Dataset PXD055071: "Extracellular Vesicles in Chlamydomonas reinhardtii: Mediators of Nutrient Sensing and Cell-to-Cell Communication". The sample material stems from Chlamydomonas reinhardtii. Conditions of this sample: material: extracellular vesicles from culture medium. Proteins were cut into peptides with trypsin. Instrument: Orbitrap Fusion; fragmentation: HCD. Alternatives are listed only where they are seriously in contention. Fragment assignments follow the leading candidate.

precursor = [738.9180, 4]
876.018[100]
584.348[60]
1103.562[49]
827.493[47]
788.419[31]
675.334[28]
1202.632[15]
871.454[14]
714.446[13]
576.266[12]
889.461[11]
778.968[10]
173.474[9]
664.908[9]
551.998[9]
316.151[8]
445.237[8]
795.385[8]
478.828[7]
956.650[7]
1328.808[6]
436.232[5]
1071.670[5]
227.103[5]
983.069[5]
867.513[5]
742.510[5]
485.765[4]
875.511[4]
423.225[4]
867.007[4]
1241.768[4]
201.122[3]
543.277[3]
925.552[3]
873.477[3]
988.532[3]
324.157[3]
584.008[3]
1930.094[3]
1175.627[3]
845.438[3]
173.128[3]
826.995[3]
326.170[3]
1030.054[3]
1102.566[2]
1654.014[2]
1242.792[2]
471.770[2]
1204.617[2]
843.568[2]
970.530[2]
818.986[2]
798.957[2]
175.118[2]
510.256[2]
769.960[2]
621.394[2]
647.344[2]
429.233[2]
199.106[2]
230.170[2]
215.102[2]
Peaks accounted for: 173.13 internal TV-28; 175.12 y1; 199.11 internal TP; 201.12 internal TV; 215.10 internal VD; 227.10 internal PE; 230.17 cleaved tag; 316.15 internal TVD; 324.16 internal PPE; 326.17 internal PEV; 423.23 internal VPPE; 429.23 internal LTVD; 478.83 y6^2; 510.26 internal PPEVS; 552.00 y13^3; 576.27 b3; 584.35 y14^3; 621.39 y9^2; 647.34 a4; 664.91 y10^2; 675.33 b4; 714.45 y11^2; 742.51 y4; 769.96 y12-18^2; 778.97 y12^2; 788.42 b5; 818.99 y13-17^2; 827.49 y13^2; 843.57 y5; 867.01 y14-18^2; 867.51 y14-17^2; 871.45 b6-18; 876.02 y14^2; 889.46 b6; 925.55 y15^2; 956.65 y6; 970.53 b7-18; 983.07 y16^2; 988.53 b7; 1071.67 y7; 1103.56 b8; 1202.63 b9; 1241.77 y9; 1328.81 y10
First choice: [+229.1629]-C[+57.0215]GEVLTVDVPPEVSGIDLTPLK[+229.1629]R (confidence 0.99)
PTMs: a TMT 6/10/11-plex tag on the N-terminus, carbamidomethylation on C1 and a TMT 6/10/11-plex tag on K22
Theoretical neutral mass: 2951.6407 Da
Intensity explained: 87%
Cleavages seen: 17 of 22
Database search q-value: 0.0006